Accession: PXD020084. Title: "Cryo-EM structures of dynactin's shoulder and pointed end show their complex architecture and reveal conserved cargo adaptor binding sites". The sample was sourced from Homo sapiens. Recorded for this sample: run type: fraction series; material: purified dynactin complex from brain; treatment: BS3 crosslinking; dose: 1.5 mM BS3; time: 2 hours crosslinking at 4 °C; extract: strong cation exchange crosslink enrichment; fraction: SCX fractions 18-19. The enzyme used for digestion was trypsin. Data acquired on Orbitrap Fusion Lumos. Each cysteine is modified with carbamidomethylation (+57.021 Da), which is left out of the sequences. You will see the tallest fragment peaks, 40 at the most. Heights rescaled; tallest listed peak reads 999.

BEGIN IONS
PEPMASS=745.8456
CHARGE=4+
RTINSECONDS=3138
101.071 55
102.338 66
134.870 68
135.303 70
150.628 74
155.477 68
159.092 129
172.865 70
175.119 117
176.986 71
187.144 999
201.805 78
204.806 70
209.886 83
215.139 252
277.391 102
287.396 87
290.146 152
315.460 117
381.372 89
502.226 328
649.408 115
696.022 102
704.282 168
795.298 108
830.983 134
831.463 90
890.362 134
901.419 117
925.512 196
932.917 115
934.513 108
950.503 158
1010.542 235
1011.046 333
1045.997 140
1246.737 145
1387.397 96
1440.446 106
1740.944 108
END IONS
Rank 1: ALDRLQEVPHEGPM[+15.9949]CDLLWSDPDDR [0.90]
Mods: oxidation on M14; Molecular formula: C126H194N36O44S2; Backbone bonds with an ion: 7 of 24; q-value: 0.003; Neutral mass: 2979.353 Da
Fragment annotation:
  175.119 y1+ +R
  290.146 y2+ +D
  502.226 y4+ +PD
  704.282 y6+ +SD
  890.362 y7+ +W
  925.512 b8+
  932.917 b16++
  1045.997 b18++ +LL
  101.071 imm. Q
  159.092 imm. W